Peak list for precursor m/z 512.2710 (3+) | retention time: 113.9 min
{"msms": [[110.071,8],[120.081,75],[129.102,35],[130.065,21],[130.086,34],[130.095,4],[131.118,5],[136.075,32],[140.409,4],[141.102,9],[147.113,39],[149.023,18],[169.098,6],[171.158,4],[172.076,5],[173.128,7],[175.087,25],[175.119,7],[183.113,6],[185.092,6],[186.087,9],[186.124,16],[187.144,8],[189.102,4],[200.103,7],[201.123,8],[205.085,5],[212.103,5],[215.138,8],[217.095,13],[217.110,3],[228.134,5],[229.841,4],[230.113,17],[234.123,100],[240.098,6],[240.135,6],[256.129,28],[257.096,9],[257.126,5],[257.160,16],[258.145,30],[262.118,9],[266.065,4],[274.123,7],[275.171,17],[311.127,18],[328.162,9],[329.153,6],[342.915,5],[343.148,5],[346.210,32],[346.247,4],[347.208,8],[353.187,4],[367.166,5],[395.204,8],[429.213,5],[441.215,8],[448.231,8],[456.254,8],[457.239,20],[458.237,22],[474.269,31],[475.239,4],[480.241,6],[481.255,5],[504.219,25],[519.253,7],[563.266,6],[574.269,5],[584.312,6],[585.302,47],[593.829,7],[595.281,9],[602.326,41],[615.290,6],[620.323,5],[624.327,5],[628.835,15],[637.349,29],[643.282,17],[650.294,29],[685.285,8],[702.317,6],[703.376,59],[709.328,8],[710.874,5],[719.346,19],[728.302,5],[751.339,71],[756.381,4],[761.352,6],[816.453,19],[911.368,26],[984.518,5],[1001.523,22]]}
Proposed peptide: NFSK[+57.0215]GQLTQQAQK
Match confidence: 0.75
Identified fragments: 147.113 is y1 | 275.171 is y2 | 346.210 is y3 | 474.269 is y4 | 602.326 is y5 | 703.376 is y6 | 816.453 is y7 | 1001.523 is y9 | 593.829 is y10++ | 637.349 is y11++ | 710.874 is y12++ | 262.118 is b2 | 719.346 is b6 | 129.102 is y1-H2O | 130.086 is y1-NH3 | 257.160 is y2-H2O | 258.145 is y2-NH3 | 456.254 is y4-H2O | 457.239 is y4-NH3 | 585.302 is y5-NH3 | 984.518 is y9-NH3 | 628.835 is y11-NH3++ | 574.269 is b5-NH3 | 702.317 is b6-NH3 | 458.237 is b8-H2O++ | 234.123 is a2 | 186.087 is internal GQ | 187.144 is internal LT-CO | 200.103 is internal QA | 212.103 is internal TQ-H2O | 215.138 is internal LT | 230.113 is internal TQ | 257.126 is internal QQ | 328.162 is internal QQA | 120.081 is immonium F

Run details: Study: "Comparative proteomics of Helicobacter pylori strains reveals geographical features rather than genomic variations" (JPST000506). Experimental condition: organism: Helicobacter pylori. Peptides were generated by digestion with trypsin.